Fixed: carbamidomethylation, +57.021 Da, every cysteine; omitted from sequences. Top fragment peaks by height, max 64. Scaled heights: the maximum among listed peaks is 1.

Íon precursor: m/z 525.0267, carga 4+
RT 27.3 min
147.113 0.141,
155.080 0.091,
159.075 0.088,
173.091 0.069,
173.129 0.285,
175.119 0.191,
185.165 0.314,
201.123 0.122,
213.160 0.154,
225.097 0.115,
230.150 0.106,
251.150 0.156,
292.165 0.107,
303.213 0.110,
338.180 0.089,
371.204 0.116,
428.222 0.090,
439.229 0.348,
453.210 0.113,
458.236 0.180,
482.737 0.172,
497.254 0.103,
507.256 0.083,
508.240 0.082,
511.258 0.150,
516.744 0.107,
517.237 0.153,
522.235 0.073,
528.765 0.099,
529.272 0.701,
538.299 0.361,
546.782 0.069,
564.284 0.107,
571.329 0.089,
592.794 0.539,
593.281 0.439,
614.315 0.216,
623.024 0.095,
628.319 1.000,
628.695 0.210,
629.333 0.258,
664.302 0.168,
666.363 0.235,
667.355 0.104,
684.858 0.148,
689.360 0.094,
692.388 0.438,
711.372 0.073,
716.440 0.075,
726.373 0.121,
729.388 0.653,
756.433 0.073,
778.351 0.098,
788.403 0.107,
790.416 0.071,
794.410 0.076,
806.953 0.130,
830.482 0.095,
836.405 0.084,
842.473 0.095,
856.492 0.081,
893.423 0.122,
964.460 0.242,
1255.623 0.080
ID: YKGPARDPGGGAGAITVASHSK (confidence 99%)
Cleavages seen: 11 of 21; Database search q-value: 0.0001; Source protein: Protein FAM83H (FAM83H, Q6ZRV2); Protein positions: 741-762; Species: Homo sapiens; Neutral mass: 2096.078 Da
Peak annotations:
147.113 y1
292.165 b2
371.204 y3
458.236 y4
511.258 y5-H2O
528.765 b11++
529.272 y5
564.284 b12++
592.794 b13++
628.319 b14++
684.858 b15++
711.372 y7-H2O
726.373 b16-H2O++
729.388 y7
788.403 b7
842.473 y8
1255.623 b14

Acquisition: Sample: Homo sapiens. Recorded for this sample: material: healthy skin; clinical group: healthy volunteer. The proteins were cleaved with trypsin. For these measurements the instrument was Q Exactive and fragmentation was done by HCD.